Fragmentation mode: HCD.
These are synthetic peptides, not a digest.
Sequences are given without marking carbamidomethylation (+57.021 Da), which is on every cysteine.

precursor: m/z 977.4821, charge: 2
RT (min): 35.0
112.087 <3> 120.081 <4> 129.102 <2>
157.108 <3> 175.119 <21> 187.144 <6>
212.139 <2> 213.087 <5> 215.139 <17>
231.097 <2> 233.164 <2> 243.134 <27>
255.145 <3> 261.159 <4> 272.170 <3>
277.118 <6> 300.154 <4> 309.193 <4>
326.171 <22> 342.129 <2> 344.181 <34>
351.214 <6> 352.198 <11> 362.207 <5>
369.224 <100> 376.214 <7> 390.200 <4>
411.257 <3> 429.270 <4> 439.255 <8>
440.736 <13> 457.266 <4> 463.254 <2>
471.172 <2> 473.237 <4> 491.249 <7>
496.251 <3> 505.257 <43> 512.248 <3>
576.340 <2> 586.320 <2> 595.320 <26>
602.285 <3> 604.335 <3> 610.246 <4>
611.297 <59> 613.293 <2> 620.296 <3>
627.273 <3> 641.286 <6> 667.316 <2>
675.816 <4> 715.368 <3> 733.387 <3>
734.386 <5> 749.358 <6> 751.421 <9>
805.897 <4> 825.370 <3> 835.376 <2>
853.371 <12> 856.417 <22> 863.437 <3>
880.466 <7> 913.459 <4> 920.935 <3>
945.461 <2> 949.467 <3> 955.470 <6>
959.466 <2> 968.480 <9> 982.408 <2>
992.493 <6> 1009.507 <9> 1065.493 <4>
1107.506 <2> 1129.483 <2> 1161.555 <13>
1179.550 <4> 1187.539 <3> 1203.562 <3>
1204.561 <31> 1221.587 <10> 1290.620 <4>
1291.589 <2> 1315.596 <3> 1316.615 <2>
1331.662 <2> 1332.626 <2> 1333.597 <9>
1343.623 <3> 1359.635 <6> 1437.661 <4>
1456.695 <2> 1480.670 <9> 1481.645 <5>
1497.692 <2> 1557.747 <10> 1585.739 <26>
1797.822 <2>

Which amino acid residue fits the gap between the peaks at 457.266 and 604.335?
gap=147.069; residue=phenylalanine (F); residue mass=147.068

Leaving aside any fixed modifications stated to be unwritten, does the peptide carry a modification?
Modifications to report: none.

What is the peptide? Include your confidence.
IETLFEPDEERPEPPR (prob. 0.99)

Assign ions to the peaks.
y3 369.224; y10²⁺ 611.297; y8²⁺ 505.257; b3 344.181; y10-NH3 1204.561; b2 243.134; y5 595.320; b13 1585.739; y14²⁺ 856.417; b3-H2O 326.171; y1 175.119; a2 215.139; y3-NH3 352.198; y10 1221.587; a13 1557.747; y12-NH3 1480.670; precursor-H2O²⁺ 968.480; y6 751.421; y8 1009.507; y11-NH3 1333.597; b4-H2O 439.255; y7 880.466; internal ETLF 491.249; y3-H2O 351.214; internal FE 277.118; b11 1359.635; y12²⁺ 749.358; internal TLF 362.207; internal PD 213.087; internal LF 261.159; y11²⁺ 675.816; internal LFE 390.200; b4 457.266; imm(F) 120.081; y13²⁺ 805.897; a4 429.270; y2-NH3 255.145; y15²⁺ 920.935; y2 272.170; y7-NH3 863.437; internal PDEER 627.273; y8-H2O²⁺ 496.251; imm(R-NH3) 112.087; b5 604.335; internal EERP 512.248; y1-H2O 157.108; b6-H2O 715.368; internal EPDE 471.172; internal ET 231.097; b12 1456.695; b5-H2O 586.320; internal LF-CO 233.164; b8 945.461; y9-NH3 1107.506; internal EPD 342.129; y11-H2O 1332.626; y12 1497.692; a5 576.340